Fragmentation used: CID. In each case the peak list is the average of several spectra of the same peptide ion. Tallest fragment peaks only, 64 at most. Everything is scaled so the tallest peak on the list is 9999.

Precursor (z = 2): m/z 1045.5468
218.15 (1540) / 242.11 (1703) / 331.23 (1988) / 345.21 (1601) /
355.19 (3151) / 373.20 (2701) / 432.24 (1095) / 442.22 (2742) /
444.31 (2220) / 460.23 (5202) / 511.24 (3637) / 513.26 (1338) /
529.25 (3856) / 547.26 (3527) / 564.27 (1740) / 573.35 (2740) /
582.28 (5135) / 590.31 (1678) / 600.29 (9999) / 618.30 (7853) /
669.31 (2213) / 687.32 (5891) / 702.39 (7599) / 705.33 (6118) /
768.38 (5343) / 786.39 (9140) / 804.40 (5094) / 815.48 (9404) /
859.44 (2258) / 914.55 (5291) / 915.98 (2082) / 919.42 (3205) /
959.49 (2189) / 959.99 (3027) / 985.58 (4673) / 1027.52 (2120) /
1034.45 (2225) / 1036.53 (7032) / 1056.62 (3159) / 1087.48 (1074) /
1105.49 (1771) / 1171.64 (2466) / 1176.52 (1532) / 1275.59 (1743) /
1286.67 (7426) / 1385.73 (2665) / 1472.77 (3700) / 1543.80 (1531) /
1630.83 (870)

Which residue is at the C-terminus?
Residue: lysine (K).

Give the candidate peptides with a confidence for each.
#1 ATSLSSASVDDAAVIEELIAK (0.99)

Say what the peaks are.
[(218.15, "y2 +AK"), (331.23, "y3 +I"), (444.31, "y4 +L"), (573.35, "y5 +E"), (702.39, "y6 +E"), (815.48, "y7 +I"), (914.55, "y8 +V"), (985.58, "y9 +A"), (1056.62, "y10 +A"), (1171.64, "y11 +D"), (1286.67, "y12 +D"), (1385.73, "y13 +V"), (1472.77, "y14 +S"), (1543.80, "y15 +A"), (1630.83, "y16 +S"), (859.44, "y17++ +S"), (915.98, "y18++ +L"), (959.49, "y19++ +S"), (373.20, "b4"), (460.23, "b5 +S"), (547.26, "b6 +S"), (618.30, "b7 +A"), (705.33, "b8 +S"), (804.40, "b9 +V"), (919.42, "b10 +D"), (1034.45, "b11 +D"), (1105.49, "b12 +A"), (1176.52, "b13 +A"), (1275.59, "b14 +V"), (242.11, "b3-H2O"), (355.19, "b4-H2O"), (442.22, "b5-H2O"), (529.25, "b6-H2O"), (600.29, "b7-H2O"), (687.32, "b8-H2O"), (786.39, "b9-H2O"), (1087.48, "b12-H2O"), (345.21, "a4"), (432.24, "a5"), (590.31, "a7"), (1036.53, "precursor-H2O++"), (959.99, "y19++ isotope")]

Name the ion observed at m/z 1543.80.
The annotation at m/z 1543.80 is y15, which stands for the last 15 residues (ASVDDAAVIEELIAK), charge 1+.

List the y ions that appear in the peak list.
y2, y3, y4, y5, y6, y7, y8, y9, y10, y11, y12, y13, y14, y15, y16, y17, y18 and y19.

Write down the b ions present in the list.
b4, b5, b6, b7, b8, b9, b10, b11, b12, b13 and b14.